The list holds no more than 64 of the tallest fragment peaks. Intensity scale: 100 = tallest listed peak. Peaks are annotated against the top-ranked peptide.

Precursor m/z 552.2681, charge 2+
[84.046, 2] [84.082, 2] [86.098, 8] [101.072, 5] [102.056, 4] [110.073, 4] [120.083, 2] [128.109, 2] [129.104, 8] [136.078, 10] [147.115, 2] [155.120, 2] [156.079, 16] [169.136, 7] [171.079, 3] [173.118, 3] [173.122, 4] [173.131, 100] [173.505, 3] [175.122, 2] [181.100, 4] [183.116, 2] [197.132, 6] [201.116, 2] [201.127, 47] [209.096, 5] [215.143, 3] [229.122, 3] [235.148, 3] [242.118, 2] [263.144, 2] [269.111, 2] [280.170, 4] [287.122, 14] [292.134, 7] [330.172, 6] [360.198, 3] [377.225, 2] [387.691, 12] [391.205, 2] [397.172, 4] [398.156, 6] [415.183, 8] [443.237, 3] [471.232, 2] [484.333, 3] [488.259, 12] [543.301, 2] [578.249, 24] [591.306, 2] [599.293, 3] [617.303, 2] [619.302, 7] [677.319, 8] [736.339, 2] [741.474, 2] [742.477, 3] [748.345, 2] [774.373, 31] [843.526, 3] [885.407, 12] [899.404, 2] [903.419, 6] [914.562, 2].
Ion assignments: Imm-E-H2O at 84.046 | Imm-Q at 101.072 | Imm-E at 102.056 | Imm-H at 110.073 | Imm-Y at 136.078 | y1 at 156.079 | internal-PV-CO at 169.136 | a2 at 173.131 | b2-H2O at 183.116 | internal-PV at 197.132 | b2 at 201.127 | internal-VE at 229.122 | internal-VY-CO at 235.148 | internal-VY at 263.144 | y2-H2O at 269.111 | y2 at 287.122 | internal-YQ at 292.134 | b3 at 330.172 | internal-PVY at 360.198 | y6²⁺ at 387.691 | internal-VYQ at 391.205 | y3-H2O at 397.172 | y3-NH3 at 398.156 | y3 at 415.183 | internal-PVYQ at 488.259 | y4 at 578.249 | internal-PVYQM at 619.302 | y5 at 677.319 | y6 at 774.373 | y7-H2O at 885.407 | y7 at 903.419
Suggested sequence: TVEPVYQMH
Assignment confidence: 0.99
Close rivals: none
Molecular formula: C49H74N12O15S; Calculated mass: 1102.5117 Da; Bonds covered: 7 of 8; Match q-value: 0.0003; Protein: Fatty acid synthase subunit beta (FAS1, P07149); Residues: 1426-1434; Taxon: Saccharomyces cerevisiae; Measured neutral mass: 1102.522 Da; Order not shown by the fragments: T1-V2

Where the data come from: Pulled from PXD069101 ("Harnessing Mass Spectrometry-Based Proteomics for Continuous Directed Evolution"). Material from Saccharomyces cerevisiae was analysed. Recorded for this sample: method: nano C18 LC, Orbitrap Fusion DDA, label-free. Proteolytic enzyme: trypsin. Spectra were acquired by HCD fragmentation.